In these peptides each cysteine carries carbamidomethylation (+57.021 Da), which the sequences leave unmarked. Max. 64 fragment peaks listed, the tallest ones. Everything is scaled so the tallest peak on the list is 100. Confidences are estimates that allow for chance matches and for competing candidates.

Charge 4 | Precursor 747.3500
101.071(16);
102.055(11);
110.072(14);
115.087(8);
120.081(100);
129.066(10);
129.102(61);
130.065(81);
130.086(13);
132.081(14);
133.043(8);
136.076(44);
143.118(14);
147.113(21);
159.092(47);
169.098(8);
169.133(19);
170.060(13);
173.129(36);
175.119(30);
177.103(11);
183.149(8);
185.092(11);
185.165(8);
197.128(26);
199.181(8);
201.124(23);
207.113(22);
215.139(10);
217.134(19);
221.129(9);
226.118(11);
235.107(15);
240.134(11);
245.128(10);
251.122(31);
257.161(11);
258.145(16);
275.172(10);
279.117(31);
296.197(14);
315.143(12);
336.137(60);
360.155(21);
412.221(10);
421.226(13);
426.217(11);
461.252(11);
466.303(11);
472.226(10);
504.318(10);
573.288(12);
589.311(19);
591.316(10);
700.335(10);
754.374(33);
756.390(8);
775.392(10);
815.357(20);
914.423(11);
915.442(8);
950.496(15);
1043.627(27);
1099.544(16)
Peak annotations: 147.113 is y1, 275.172 is y2, 461.252 is y3, 589.311 is y5, 775.392 is y6, 235.107 is b2, 591.316 is b5, 754.374 is b6, 426.217 is b7(2+), 950.496 is b8, 129.102 is y1-H2O, 130.086 is y1-NH3, 257.161 is y2-H2O, 258.145 is y2-NH3, 207.113 is a2, 296.197 is internal PVV, 315.143 is internal WGA, 360.155 is internal DPF, 101.071 is imm Q, 102.055 is imm E, 120.081 is imm F, 136.076 is imm Y, 159.092 is imm W
Putative IDs: {"SFIKDYPVVSIEDPFDQ(deam)DDWGAWQK": 0.80, "SFIKDYPVVSIEDPFDQDDWGAWQK at M+1": 0.10}
Species: Homo sapiens | Observed mass: 2985.371 Da

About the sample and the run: The sample was sourced from Homo sapiens. Conditions of this sample: strain: HUVEC (primary human umbilical vein endothelial cells); material: endothelial cells; treatment: interleukin 1-beta; extract: cytoplasmic fraction; method: Q Exactive, data-dependent acquisition, label-free. The sample was digested using trypsin. Spectra were acquired by HCD fragmentation.